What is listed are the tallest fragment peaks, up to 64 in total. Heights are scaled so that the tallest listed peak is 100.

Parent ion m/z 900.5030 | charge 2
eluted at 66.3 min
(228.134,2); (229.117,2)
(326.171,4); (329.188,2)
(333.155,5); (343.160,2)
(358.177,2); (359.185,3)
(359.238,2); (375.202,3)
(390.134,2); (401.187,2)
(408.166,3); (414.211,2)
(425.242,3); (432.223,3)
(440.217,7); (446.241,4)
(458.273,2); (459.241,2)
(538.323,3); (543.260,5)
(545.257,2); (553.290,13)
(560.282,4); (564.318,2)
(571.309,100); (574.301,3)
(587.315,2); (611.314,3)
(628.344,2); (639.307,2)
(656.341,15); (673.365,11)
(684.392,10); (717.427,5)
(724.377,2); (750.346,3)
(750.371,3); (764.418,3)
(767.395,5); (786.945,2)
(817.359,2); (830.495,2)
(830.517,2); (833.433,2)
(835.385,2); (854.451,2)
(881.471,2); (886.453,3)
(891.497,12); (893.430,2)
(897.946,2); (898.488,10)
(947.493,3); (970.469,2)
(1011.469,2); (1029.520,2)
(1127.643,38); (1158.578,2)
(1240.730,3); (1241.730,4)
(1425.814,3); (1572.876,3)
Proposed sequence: QVFGQLPEALSSLALAR 99%
Modifications: none
Chemical formula: C81H134N22O24
Theoretical neutral mass: 1798.9941 Da
Backbone bonds with an ion: 8 of 16
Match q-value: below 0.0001
Observed mass: 1798.991 Da
Fragment annotation:
ion	m/z
b2	228.13
internal-FGQ	333.16
b3-NH3	358.18
y3	359.24
b3	375.20
b4-H2O	414.21
b4	432.22
internal-FGQL	446.24
b5-NH3	543.26
b5	560.28
y11++	564.32
b6-NH3	656.34
b6	673.37
y7	717.43
y15++	786.95
y8	830.52
precursor-H2O++	891.50
y11	1127.64
y12	1240.73
y12 M+1	1241.73
y14	1425.81
y15	1572.88

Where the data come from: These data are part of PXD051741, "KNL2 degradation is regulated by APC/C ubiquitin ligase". The sample analysed here came from Arabidopsis thaliana. Sample conditions: extract: IgG bead affinity purification, in-gel tryptic digest. For digestion, trypsin was used. Instrument for these spectra: maXis.